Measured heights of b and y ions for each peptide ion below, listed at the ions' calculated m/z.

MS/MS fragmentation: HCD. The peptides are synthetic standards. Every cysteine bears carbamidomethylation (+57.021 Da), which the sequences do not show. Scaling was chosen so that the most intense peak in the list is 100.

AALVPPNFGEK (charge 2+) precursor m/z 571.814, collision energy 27
143.081;3% <b2>
147.113;1% <y1>
256.166;47% <b3>
333.177;1% <y3>
346.174;1% <y6++>
355.234;9% <b4>
394.701;20% <y7++>
444.235;1% <y8++>
452.287;1% <b5>
480.245;1% <y4>
594.288;1% <y5>
691.341;4% <y6>
788.394;100% <y7>
887.462;7% <y8>
1000.546;1% <y9>

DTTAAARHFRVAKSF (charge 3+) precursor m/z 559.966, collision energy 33
166.086;39% <y1>
217.082;16% <b2>
253.118;20% <y2>
318.130;1% <b3>
381.213;1% <y3>
389.167;1% <b4>
427.748;1% <y7++>
452.250;1% <y4>
460.204;1% <b5>
496.277;2% <y8++>
564.289;3% <b10++>
574.328;2% <y9++>
609.846;7% <y10++>
613.823;1% <b11++>
645.365;22% <y11++>
680.883;51% <y12++>
687.342;3% <b7>
707.420;1% <y6>
713.389;46% <b13++>
731.407;100% <y13++>
756.905;9% <b14++>
781.931;4% <y14++>
824.401;1% <b8>
991.547;1% <y8>

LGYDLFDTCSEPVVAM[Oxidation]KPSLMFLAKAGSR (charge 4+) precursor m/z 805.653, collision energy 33
171.113;18% <b2>
175.119;16% <y1>
295.174;3% <y6++>
319.172;7% <y3>
334.176;9% <b3>
351.716;2% <y7++>
390.210;23% <y4>
425.251;6% <y8++>
449.203;52% <b4>
490.771;3% <y9++>
518.305;17% <y5>
562.287;16% <b5>
574.985;6% <y16+++>
589.342;25% <y6>
639.355;25% <y12++>
640.358;41% <y18+++>
702.426;11% <y7>
703.403;15% <y13++>
709.356;6% <b6>
765.727;6% <y21+++>
776.921;15% <y14++>
799.409;10% <y22+++>
812.439;36% <y15++>
824.383;8% <b7>
837.752;4% <y23+++>
849.494;14% <y8>
861.973;25% <y16++>
911.508;7% <y17++>
925.430;7% <b8>
960.034;100% <y18++>
980.535;10% <y9>
1024.555;9% <y19++>
1068.071;19% <y20++>
1148.087;7% <y21++>
1198.610;8% <y22++>
1256.124;7% <y23++>
1277.703;42% <y12>
1301.535;6% <b11>

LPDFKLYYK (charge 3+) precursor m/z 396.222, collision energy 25
147.113;17% <y1>
211.144;3% <b2>
293.665;1% <y4++>
310.176;7% <y2>
326.171;2% <b3>
431.247;10% <y6++>
473.239;10% <y3>
488.761;11% <y7++>
537.287;100% <y8++>
586.324;9% <y4>
601.334;2% <b5>
714.419;4% <y5>
861.487;13% <y6>
976.514;10% <y7>

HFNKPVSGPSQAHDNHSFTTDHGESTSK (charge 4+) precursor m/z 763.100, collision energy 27
147.113;41% <y1>
285.135;73% <b2>
373.177;16% <y7++>
422.225;16% <y4>
527.273;22% <b4>
605.273;25% <y11++>
608.289;46% <y6>
614.287;50% <b17+++>
625.817;29% <b12++>
663.310;25% <b18+++>
728.318;16% <y20+++>
745.348;53% <y7>
747.325;22% <y21+++>
751.860;54% <b14++>
769.018;44% <b21+++>
774.340;38% <y14++>
831.853;17% <y15++>
841.709;79% <y24+++>
877.411;27% <b16++>
922.422;100% <y26+++>
971.445;28% <y27+++>
1120.484;22% <y21++>
1153.023;22% <b21++>
1164.000;24% <y22++>
1213.534;16% <y23++>
1262.060;26% <y24++>

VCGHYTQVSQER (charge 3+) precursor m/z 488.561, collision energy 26
175.119;7% <y1>
260.106;6% <b2>
260.130;6% <y4++>
304.162;6% <y2>
359.652;6% <b6++>
423.682;22% <b7++>
432.220;18% <y3>
454.187;7% <b4>
473.216;3% <b8++>
516.732;2% <b9++>
519.252;100% <y4>
574.278;12% <y9++>
602.789;24% <y10++>
617.250;6% <b5>
618.321;46% <y5>
682.804;87% <y11++>
718.298;8% <b6>
746.379;16% <y6>
846.356;30% <b7>
945.425;2% <b8>
1010.490;9% <y8>

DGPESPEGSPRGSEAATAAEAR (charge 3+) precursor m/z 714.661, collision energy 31
173.056;1% <b2>
175.119;1% <y1>
246.156;6% <y2>
270.108;4% <b3>
399.151;3% <b4>
446.236;1% <y4>
486.183;5% <b5>
517.273;1% <y5>
618.321;1% <y6>
643.826;4% <y13++>
687.342;2% <y14++>
689.358;1% <y7>
715.853;10% <y15++>
760.395;1% <y8>
780.374;4% <y16++>
828.900;100% <y17++>
872.416;39% <y18++>
936.938;9% <y19++>
985.464;3% <y20++>
1033.491;1% <y11>

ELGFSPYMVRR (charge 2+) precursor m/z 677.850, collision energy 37
175.119;100% <y1>
243.134;18% <b2>
300.155;16% <b3>
411.226;26% <y6++>
454.742;9% <y7++>
528.276;9% <y8++>
556.787;19% <y9++>
613.329;32% <y10++>
821.445;13% <y6>
908.477;15% <y7>
1112.567;10% <y9>
1180.582;9% <b10>

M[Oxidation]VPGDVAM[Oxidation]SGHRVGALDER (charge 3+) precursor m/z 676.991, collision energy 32
175.119;15% <y1>
247.111;16% <b2>
304.162;48% <y2>
598.810;4% <y11++>
672.328;5% <y12++>
707.846;10% <y13++>
757.381;14% <y14++>
814.894;6% <y15++>
843.405;19% <y16++>
891.931;100% <y17++>

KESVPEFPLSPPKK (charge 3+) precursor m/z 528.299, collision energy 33
147.113;10% <y1>
235.160;4% <y4++>
258.145;8% <b2>
271.153;6% <b5++>
275.208;4% <y2>
278.676;3% <y5++>
335.674;3% <b6++>
345.177;1% <b3>
372.261;17% <y3>
383.745;89% <y7++>
409.208;5% <b7++>
444.245;47% <b4>
457.279;10% <y8++>
457.735;3% <b8++>
469.313;97% <y4>
541.298;5% <b5>
556.345;84% <y5>
570.327;6% <y10++>
669.429;34% <y6>
670.341;94% <b6>
766.482;100% <y7>
817.409;56% <b7>
913.551;7% <y8>
1027.546;2% <b9>
1042.593;1% <y9>
1139.646;1% <y10>

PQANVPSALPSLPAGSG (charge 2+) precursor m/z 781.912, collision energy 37
163.071;4% <y2>
220.093;4% <y3>
226.119;49% <b2>
291.130;6% <y4>
297.156;18% <b3>
388.183;100% <y5>
411.199;33% <b4>
501.267;7% <y6>
510.267;40% <b5>
607.320;2% <b6>
685.352;14% <y8>
694.352;3% <b7>
765.389;10% <b8>
798.436;1% <y9>
878.473;12% <b9>
1062.558;1% <b11>
1175.642;1% <b12>

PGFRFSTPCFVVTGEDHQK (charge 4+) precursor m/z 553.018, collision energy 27
147.113;14% <y1>
357.164;11% <y6++>
397.203;12% <b7++>
407.688;36% <y7++>
412.230;10% <y3>
457.222;18% <y8++>
458.251;8% <b4>
472.891;10% <y12+++>
506.757;8% <y9++>
525.745;100% <b9++>
527.257;14% <y4>
599.279;100% <b10++>
648.813;69% <b11++>
692.352;12% <b6>
698.348;14% <b12++>
708.832;16% <y12++>
713.321;48% <y6>
793.399;23% <b7>
814.369;100% <y7>
913.437;53% <y8>
1050.483;14% <b9>